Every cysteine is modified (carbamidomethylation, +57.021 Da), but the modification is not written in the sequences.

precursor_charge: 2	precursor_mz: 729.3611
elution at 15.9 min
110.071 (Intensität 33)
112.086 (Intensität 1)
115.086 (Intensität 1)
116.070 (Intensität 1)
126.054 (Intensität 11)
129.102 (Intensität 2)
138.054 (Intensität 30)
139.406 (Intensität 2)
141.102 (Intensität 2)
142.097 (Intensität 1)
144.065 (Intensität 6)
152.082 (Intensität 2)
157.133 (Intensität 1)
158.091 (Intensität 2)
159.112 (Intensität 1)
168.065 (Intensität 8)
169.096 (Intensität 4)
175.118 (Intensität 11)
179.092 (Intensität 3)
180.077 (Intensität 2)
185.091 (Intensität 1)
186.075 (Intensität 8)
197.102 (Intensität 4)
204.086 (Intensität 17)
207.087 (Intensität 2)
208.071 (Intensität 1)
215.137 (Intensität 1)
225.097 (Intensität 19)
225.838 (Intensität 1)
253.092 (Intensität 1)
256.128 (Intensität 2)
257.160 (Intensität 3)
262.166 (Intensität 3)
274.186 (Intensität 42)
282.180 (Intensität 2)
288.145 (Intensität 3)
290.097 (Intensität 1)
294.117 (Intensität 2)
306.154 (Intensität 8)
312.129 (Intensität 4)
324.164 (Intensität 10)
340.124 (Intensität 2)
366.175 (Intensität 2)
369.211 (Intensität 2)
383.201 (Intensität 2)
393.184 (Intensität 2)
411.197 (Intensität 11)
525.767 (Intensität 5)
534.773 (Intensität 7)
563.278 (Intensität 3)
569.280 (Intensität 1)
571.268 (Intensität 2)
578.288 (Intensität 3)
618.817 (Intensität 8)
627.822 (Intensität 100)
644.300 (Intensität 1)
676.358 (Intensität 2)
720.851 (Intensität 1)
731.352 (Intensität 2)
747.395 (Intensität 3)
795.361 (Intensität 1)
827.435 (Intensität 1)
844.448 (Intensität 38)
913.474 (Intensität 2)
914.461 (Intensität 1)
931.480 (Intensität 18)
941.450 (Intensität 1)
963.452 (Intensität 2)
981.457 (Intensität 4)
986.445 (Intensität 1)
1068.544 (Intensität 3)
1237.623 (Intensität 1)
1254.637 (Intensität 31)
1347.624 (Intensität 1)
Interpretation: VSHSPALSSDVR with O-linked sugar of composition HexNAc1 (+203.079 Da) (unlocalised)
Estimated confidence: 90%
Observed mass: 1456.708 Da
Labelled peaks:
ion	m/z
Imm-H	110.071
Imm-R-17	112.086
oxonium HexNAc fragment	138.054
oxonium HexNAc fragment	144.065
y1-17	158.091
a2	159.112
oxonium HexNAc-2H2O	168.065
b2-18	169.096
y1	175.118
int(SP)	185.091
oxonium HexNAc-H2O	186.075
int(SH-28)	197.102
oxonium HexNAc	204.086
int(SH-18)	207.087
int(SH)	225.097
int(SPA)	256.128
y2-17	257.160
y2	274.186
int(PAL)	282.180
int(SSD)	290.097
int(SHS-18)	294.117
b3-18	306.154
int(SHS)	312.129
b3	324.164
int(SPAL)	369.211
a4	383.201
b4-18	393.184
b4	411.197
y10-18^2+	525.767
y10^2+	534.773
y5	563.278
y11-18^2+	569.280
int(PALSSD)	571.268
y11^2+	578.288
Y0^2+	627.822
y6	676.358
y7	747.395
y8	844.448
y9-18	913.474
y9-17	914.461
y9	931.480
b10-18	963.452
b10	981.457
y10	1068.544
Y0	1254.637

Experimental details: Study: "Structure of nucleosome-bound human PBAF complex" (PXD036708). The sample was taken from Homo sapiens. Sample details: strain: Expi293F; material: purified recombinant PBAF complex bound to acetylated nucleosome; treatment: DSS cross-linking with ADP-BeF3. The proteins underwent trypsin digestion. Fragmentation was carried out by HCD, with Q Exactive as the instrument.